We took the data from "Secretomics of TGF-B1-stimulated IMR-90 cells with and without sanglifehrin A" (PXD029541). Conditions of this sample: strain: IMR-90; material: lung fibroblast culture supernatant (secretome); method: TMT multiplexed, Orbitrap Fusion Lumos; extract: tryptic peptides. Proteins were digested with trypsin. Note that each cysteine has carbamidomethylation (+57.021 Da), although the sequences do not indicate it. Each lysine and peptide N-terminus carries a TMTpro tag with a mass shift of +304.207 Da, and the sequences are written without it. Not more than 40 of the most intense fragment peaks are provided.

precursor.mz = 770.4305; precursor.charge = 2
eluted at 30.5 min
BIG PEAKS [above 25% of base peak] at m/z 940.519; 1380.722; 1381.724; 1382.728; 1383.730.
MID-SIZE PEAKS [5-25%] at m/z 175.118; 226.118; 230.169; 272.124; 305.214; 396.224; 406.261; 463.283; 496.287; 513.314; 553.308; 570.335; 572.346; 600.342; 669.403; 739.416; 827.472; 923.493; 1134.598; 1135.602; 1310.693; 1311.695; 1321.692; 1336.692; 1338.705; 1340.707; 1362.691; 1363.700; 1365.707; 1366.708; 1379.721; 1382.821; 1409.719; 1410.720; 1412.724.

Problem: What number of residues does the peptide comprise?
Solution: Its length is 13 residues.

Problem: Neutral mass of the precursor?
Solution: First m/z − 1.00728, then × 2: 1538.846 Da.

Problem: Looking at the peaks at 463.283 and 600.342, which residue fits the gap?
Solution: The separation is 137.059, consistent with histidine (H) at residue mass 137.059.

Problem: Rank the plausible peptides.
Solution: TGHP[Oxidation]GTVGPAGIR (confidence 90%)

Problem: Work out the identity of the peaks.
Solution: y1+ (175.118); int. GPA (226.118); int. P[Oxidation]GT (272.124); cleaved tag (305.214); b1+ (406.261); b2+ (463.283); y5-NH3+ (496.287); y5+ (513.314); y6-NH3+ (553.308); y6+ (570.335); a3+ (572.346); b3+ (600.342); y7+ (669.403); y9+ (827.472); y10-NH3+ (923.493); y10+ (940.519); y12+ (1134.598); y12+ 13C (1135.602)

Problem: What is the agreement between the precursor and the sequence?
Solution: Against the calculated m/z of 770.4318, the error is -1.6 ppm.

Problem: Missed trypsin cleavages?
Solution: Missed cleavages: none.

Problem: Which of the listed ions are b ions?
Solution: b1, b2 and b3.